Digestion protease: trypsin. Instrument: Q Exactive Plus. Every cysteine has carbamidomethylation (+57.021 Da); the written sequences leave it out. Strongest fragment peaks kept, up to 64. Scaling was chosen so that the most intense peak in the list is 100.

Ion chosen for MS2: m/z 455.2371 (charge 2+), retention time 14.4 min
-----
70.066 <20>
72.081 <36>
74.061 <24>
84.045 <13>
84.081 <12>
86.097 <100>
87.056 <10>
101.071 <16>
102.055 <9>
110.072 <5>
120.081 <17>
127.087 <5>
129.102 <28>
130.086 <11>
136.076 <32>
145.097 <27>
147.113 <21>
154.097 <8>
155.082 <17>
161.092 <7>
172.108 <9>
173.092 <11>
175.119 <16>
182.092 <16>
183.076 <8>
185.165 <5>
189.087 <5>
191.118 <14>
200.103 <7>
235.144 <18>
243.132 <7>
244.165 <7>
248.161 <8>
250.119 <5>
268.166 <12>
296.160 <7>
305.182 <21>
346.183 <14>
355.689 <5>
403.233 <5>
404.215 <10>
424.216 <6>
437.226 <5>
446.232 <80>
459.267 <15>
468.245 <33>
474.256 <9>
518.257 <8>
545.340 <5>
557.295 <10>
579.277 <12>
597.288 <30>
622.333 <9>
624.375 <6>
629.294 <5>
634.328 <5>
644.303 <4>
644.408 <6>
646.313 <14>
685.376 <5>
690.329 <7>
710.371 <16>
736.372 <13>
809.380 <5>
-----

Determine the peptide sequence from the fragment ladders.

Since the precursor at m/z 455.2371 has charge 2+, its neutral mass is 908.460 Da.

y-ion series, C-terminus onward, starting at 19.018 (water plus a proton):
y1 147.113: +128.095 = K
y2 248.161: +101.048 = T
y3 305.182: +57.021 = G
y4 468.245: +163.063 = Y
y5 597.288: +129.043 = E
y6 710.371: +113.083 = L/I
MH+ - last y ion: 199.10 = possibly A + Q

Result: [199.10 Da]LEYGTK, incomplete where a mass is shown. Mass does not tell L from I, so L stands for either.

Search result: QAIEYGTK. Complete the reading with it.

199.10 = QA (calculated 199.096)
The whole peptide comes to 908.460 Da, against 908.460 measured.

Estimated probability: 90%
Competing matches: QALEYGTK, probability 5%
Peak annotations (best match): [(74.06, "imm T"), (84.05, "imm E-H2O"), (84.08, "imm K-NH3"), (86.10, "imm L/I"), (101.07, "a1"), (102.06, "imm E"), (129.10, "y1-H2O"), (130.09, "y1-NH3"), (136.08, "imm Y"), (147.11, "y1"), (172.11, "a2"), (182.09, "b2-H2O"), (183.08, "b2-NH3"), (200.10, "b2"), (243.13, "int(IE)"), (248.16, "y2"), (296.16, "b3-NH3"), (305.18, "y3"), (355.69, "y6^2"), (424.22, "b4-H2O"), (446.23, "p-H2O^2"), (468.25, "y4"), (579.28, "y5-H2O"), (597.29, "y5"), (644.30, "b6-H2O"), (710.37, "y6")]